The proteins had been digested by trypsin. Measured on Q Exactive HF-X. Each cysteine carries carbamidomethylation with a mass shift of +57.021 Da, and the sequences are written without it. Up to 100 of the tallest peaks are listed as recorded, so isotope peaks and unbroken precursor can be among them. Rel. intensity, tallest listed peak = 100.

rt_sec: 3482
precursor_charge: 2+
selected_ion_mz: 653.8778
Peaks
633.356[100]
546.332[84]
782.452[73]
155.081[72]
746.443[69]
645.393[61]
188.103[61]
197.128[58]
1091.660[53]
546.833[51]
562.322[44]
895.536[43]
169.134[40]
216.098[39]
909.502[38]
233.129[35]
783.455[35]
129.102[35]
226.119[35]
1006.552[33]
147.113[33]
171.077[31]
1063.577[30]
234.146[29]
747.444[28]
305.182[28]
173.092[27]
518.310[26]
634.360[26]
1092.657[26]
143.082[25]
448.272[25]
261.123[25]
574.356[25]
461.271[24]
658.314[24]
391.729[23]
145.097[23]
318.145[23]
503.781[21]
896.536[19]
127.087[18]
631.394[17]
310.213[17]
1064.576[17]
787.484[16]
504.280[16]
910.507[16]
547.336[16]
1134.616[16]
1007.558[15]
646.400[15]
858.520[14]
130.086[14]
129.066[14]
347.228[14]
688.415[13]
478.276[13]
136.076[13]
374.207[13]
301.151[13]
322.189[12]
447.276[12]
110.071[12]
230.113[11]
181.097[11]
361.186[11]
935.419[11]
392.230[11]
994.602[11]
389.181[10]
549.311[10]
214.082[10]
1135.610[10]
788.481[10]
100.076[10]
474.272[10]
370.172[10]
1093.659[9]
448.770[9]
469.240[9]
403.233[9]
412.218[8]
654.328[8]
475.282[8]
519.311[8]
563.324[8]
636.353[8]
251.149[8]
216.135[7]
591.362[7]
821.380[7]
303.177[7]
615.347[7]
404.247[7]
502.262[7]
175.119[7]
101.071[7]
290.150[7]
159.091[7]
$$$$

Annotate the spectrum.
147.113 [y1], 234.146 [y2], 305.182 [y3], 404.247 [y4], 461.271 [y5], 574.356 [y6], 645.393 [y7], 782.452 [y8], 391.729 [y8^2], 895.536 [y9], 448.272 [y9^2], 994.602 [y10], 1091.660 [y11], 546.332 [y11^2], 216.098 [b2], 412.218 [b4], 129.102 [y1-18], 130.086 [y1-17], 216.135 [y2-18], 188.103 [a2], 310.213 [internal PVI], 322.189 [internal IHA], 518.310 [internal PVIHA], 631.394 [internal PVIHAI], 110.071 [imm. H], 392.230 [y8^2 13C], 448.770 [y9^2 13C], 519.311 [internal PVIHA 13C], 546.833 [y11^2 13C], 547.336 [y11^2 13C2], 646.400 [y7 13C], 783.455 [y8 13C], 896.536 [y9 13C], 1092.657 [y11 13C], 1093.659 [y11 13C2]

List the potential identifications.
NTPVIHAIGVASK
Assignment confidence: confident, 99%
Probable second peptide in the scan: ATAGPYIASQTVK (2+, m/z 653.85): 173.092 [b2], 301.151 [b4], 347.228 [y3], 562.322 [y5], 633.356 [y6], 746.443 [y7], 909.502 [y8], 1006.552 [y9], 1063.577 [y10], 1134.616 [y11]